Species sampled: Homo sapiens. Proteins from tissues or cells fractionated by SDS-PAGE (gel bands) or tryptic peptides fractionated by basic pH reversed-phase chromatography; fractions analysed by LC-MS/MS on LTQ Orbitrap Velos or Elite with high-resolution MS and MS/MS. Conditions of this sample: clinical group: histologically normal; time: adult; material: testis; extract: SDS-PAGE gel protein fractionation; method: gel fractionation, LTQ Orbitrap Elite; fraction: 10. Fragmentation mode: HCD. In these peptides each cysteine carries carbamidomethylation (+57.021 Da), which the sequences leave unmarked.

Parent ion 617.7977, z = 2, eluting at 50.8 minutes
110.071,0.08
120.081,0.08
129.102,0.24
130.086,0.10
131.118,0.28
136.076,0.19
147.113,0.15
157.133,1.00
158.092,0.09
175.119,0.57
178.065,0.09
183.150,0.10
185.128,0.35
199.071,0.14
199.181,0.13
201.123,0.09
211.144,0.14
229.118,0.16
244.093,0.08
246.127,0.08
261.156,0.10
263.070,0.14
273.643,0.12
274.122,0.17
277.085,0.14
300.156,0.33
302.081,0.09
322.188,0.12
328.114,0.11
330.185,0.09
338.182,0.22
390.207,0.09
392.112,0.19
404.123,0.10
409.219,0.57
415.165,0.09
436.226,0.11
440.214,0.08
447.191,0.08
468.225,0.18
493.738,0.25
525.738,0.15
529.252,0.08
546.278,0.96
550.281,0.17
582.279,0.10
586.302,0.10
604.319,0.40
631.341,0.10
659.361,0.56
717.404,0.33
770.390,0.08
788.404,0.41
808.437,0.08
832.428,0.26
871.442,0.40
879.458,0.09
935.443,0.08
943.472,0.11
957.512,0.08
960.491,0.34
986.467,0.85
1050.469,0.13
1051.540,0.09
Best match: ALDM[Oxidation]EIHAYR
Est. probability: 0.99
Formula: C53H83N15O17S; Monoisotopic mass: 1233.5812 Da; Mass error: -0.3 ppm; Matched intensity: 66%; Cleavages seen: 9 of 9; Protein: Prelamin-A/C (LMNA, P02545); Protein positions: 368-377; Organism: Homo sapiens; Order not shown by the fragments: none
Ions assigned: {"y1 +R": 175.12, "y2 +Y": 338.18, "y3 +A": 409.22, "y4 +H": 546.28, "y5 +I": 659.36, "y5 2+": 330.19, "y6 +E": 788.40, "y7 +M[Oxidation]": 935.44, "y7 2+": 468.23, "y8 +D": 1050.47, "y8 2+": 525.74, "y9 2+ +L": 582.28, "b2 +AL": 185.13, "b3 +D": 300.16, "b4 +M[Oxidation]": 447.19, "y1-NH3": 158.09, "y4-NH3": 529.25, "y6-H2O": 770.39, "y7-CH4SO": 871.44, "y7-CH4SO 2+": 436.23, "y8-CH4SO": 986.47, "y8-CH4SO 2+": 493.74, "y9-CH4SO 2+": 550.28, "a2": 157.13, "int LD-CO": 201.12, "int LD": 229.12, "int DM[Oxidation]": 263.07, "int M[Oxidation]E": 277.09, "int IHA": 322.19, "int DM[Oxidation]E": 392.11, "imm(H)": 110.07, "imm(Y)": 136.08}